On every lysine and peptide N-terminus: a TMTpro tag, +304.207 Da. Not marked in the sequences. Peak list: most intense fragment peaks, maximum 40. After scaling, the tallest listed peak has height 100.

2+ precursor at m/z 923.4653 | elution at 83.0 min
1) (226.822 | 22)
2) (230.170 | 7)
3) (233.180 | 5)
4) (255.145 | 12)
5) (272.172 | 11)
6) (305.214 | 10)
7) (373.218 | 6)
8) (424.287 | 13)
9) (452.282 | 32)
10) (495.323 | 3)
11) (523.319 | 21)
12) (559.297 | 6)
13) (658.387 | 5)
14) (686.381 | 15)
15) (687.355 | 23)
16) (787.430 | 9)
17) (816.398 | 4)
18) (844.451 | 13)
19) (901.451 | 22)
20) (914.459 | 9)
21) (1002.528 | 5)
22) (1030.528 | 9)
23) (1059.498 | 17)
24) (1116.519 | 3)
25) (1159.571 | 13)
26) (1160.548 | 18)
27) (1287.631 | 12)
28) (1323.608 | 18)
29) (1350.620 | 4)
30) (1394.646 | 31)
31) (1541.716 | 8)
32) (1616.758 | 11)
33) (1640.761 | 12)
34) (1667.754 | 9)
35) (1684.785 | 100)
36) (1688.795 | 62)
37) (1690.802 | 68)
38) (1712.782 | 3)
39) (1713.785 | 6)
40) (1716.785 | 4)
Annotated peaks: 272.172 (y2), 373.218 (y3), 559.297 (y4), 687.355 (y5), 816.398 (y6), 1059.498 (y8), 1160.548 (y9), 1323.608 (y10), 1394.646 (y11), 452.282 (b1), 523.319 (b2), 686.381 (b3), 787.430 (b4), 844.451 (b5), 1030.528 (b6), 1159.571 (b7), 1287.631 (b8), 255.145 (y2-NH3), 424.287 (a1), 495.323 (a2), 658.387 (a3), 1002.528 (a6), 914.459 (parent-H2O²⁺), 305.214 (whole tag)
Proposed peptide: FAYTGWEQWTPR (prob. 99%)
Elemental formula: C82[13C]7H121N19[15N]2O22
Calculated mass: 1844.9171 Da
Precursor error: -0.5 ppm
Explained intensity: 48%
Bonds covered: 10 of 11
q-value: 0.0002
Precursor neutral mass: 1844.916 Da

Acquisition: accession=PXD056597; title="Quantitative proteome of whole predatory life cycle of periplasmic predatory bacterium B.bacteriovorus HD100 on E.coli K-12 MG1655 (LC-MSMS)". The analysed material came from Bdellovibrio bacteriovorus HD100. Sample details: strain: HD100 and K-12 MG1655; material: cell pellet; genotype: wild type; medium: Ca/HEPES buffer. Peptides were produced with trypsin as the protease. What were the spectra measured on? Orbitrap Fusion Lumos.